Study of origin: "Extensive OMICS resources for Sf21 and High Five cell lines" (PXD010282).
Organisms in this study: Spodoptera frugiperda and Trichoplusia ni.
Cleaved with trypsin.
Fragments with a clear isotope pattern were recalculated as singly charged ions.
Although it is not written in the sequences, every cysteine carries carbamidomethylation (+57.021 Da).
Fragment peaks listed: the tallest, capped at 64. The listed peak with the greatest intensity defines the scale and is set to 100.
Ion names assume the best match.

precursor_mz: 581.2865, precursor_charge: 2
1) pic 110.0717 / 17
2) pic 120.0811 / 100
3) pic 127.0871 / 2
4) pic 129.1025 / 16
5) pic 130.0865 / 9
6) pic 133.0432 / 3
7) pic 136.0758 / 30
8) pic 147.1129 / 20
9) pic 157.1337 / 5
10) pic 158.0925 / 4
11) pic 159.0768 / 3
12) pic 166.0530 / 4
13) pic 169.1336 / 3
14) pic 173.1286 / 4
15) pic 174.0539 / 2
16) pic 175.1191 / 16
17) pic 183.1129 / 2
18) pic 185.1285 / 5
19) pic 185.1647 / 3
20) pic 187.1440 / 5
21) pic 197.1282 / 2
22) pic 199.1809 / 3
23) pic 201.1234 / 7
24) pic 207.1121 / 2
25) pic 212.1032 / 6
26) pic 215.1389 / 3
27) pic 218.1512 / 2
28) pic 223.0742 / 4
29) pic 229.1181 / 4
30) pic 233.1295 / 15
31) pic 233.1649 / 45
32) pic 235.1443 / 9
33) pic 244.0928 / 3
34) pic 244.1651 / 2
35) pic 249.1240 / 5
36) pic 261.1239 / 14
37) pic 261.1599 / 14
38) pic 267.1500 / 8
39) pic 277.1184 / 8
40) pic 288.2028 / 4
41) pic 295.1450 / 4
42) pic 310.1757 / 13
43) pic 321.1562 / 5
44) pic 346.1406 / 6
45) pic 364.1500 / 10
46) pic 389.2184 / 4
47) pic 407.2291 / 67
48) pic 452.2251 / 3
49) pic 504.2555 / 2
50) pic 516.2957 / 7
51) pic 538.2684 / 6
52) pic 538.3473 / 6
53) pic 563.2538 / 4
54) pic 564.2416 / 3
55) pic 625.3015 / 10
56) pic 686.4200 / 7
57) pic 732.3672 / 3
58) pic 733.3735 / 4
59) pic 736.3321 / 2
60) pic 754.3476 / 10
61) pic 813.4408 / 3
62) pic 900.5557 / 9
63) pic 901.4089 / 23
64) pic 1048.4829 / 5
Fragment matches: 147.1129: y1, 310.1757: y2, 407.2291: y3, 538.2684: y4, 625.3015: y5, 754.3476: y6, 901.4089: y7, 1048.4829: y8, 261.1599: b2, 129.1025: y1-H2O, 130.0865: y1-NH3, 389.2184: y3-H2O, 261.1239: y4-NH3^2, 736.3321: y6-H2O, 233.1649: a2, 249.1240: int FE-CO, 267.1500: int FF-CO, 277.1184: int FE, 295.1450: int FF, 346.1406: int FES-H2O, 364.1500: int FES, 120.0811: immonium F, 136.0758: immonium Y
Match: IFFESMPYK
ID confidence: 99%
Alternatives: none found
Theoretical neutral mass: 1160.5576 Da; Explained intensity: 68%; Precursor neutral mass: 1160.558 Da; Cleavage: one end was not made by the enzyme; Order not shown by the fragments: none